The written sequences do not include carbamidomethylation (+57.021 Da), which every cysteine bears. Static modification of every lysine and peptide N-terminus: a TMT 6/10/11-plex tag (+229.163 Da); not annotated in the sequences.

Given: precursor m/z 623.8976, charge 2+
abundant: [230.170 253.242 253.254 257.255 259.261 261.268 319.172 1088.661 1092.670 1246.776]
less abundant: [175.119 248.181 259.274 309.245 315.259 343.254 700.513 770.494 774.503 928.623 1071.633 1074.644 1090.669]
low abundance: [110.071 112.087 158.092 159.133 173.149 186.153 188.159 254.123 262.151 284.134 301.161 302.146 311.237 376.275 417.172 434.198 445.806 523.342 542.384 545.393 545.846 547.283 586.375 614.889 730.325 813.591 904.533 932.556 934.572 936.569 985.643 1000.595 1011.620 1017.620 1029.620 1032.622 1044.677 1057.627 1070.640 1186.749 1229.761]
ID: IKLDGSR (secure, 99%)
PTMs: only the fixed ones
Molecular formula: C49[13C]8H101N13[15N]2O15
Mass error: -0.3 ppm
Bonds covered: 6 of 6
Protein's organism: Mytilus galloprovincialis
Precursor neutral mass: 1245.781 Da
Residues the ladder does not order: none
Annotated peaks:
  112.087 immonium R-NH3
  158.092 y1-NH3
  175.119 y1
  230.170 intact tag
  262.151 y2
  301.161 y3-H2O
  302.146 y3-NH3
  315.259 a1
  319.172 y3
  343.254 b1
  417.172 y4-NH3
  434.198 y4
  547.283 y5
  586.375 int. KLD
  614.889 prec-H2O++
  700.513 b2
  813.591 b3
  904.533 y6
  928.623 b4
  985.643 b5

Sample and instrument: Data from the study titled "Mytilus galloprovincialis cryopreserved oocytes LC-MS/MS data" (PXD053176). Taxonomy: Mytilus galloprovincialis. Sample details: material: oocytes; multiplexed conditions: seawater control, DMSO 1.5 M, ethylene glycol 1.5 M, each cryoprotectant with flash freezing or monitored slow freezing; fraction: 7. enzyme=trypsin. Instrument of acquisition: LTQ Orbitrap Elite.